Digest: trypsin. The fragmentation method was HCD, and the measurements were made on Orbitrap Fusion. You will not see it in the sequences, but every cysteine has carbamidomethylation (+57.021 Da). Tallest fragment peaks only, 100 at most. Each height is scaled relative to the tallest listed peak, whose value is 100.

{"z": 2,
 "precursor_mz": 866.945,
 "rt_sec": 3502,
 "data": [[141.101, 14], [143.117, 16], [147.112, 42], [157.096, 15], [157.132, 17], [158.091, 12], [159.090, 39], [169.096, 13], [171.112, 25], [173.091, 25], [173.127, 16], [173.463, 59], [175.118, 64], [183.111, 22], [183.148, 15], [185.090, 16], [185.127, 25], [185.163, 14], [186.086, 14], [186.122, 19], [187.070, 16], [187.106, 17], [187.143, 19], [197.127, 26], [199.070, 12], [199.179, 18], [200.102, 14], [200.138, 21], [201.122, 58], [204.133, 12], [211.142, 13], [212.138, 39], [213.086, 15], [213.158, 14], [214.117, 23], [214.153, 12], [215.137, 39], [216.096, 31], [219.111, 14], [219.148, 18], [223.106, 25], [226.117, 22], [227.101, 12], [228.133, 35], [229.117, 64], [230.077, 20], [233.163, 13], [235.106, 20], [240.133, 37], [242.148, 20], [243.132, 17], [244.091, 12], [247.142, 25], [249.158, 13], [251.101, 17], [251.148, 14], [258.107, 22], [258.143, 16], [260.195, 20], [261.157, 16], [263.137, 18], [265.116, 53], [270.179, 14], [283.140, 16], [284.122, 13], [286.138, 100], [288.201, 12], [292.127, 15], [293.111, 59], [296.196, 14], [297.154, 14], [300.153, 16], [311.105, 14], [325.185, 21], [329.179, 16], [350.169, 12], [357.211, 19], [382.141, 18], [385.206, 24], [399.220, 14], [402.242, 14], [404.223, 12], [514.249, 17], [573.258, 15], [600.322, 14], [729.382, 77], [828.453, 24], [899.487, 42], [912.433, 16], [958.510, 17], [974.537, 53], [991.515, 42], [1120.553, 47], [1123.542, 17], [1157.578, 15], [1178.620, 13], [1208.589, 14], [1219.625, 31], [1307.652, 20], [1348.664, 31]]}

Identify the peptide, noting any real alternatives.
DLGVEVEYVPVEAASR
ID confidence: 0.99

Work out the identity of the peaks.
- y_1, 175.12
- y_4, 404.22
- y_7, 729.38
- y_8, 828.45
- y_9, 991.52
- y_10, 1120.55
- y_11, 1219.63
- y_12, 1348.66
- b_2, 229.12
- b_3, 286.14
- b_4, 385.21
- b_5, 514.25
- y_1-NH3, 158.09
- a_2, 201.12
- a_3, 258.14
- a_4, 357.21
- internal-LGV, 270.18
- internal-VPV, 296.20
- internal-VEA, 300.15
- internal-LGVE, 399.22